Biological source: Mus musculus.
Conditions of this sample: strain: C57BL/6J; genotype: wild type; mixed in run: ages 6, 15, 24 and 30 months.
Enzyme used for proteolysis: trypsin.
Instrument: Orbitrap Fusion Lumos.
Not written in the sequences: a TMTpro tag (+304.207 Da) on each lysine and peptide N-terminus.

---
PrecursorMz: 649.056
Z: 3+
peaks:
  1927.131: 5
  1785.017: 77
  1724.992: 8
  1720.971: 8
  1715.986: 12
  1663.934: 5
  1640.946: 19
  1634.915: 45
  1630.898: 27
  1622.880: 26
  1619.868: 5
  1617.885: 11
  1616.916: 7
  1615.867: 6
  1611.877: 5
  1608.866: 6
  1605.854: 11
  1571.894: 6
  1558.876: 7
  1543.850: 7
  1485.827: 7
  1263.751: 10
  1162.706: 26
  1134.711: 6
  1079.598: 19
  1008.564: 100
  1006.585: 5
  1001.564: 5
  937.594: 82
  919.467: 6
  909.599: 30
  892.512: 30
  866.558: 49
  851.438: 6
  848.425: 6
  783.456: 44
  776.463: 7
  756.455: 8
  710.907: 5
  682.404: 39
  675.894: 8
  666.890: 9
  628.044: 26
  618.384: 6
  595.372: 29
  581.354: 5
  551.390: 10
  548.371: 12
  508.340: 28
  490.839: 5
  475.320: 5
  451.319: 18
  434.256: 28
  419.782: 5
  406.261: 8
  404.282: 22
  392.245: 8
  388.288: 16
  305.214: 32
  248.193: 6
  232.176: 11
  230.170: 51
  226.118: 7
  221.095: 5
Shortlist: {"EKAPQTSSGK": "high, 99%"}
Chemical formula: C66[13C]21H148N16[15N]6O26
Theoretical neutral mass: 1944.1462 Da
Share of listed intensity explained: 50%
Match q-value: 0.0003
Organism: Mus musculus
Stretches of unproven order: P4-Q5
Annotated peaks: 226.118 [internal PQ], 305.214 [tag ion], 406.261 [a(1)], 434.256 [b(1)], 451.319 [y(1)], 508.340 [y(2)], 595.372 [y(3)], 666.890 [b(7)-H2O²⁺], 675.894 [b(7)²⁺], 682.404 [y(4)], 756.455 [y(9)²⁺], 783.456 [y(5)], 866.558 [b(2)], 909.599 [a(3)], 937.594 [b(3)], 1008.564 [y(7)], 1079.598 [y(8)], 1134.711 [a(5)], 1162.706 [b(5)], 1263.751 [b(6)]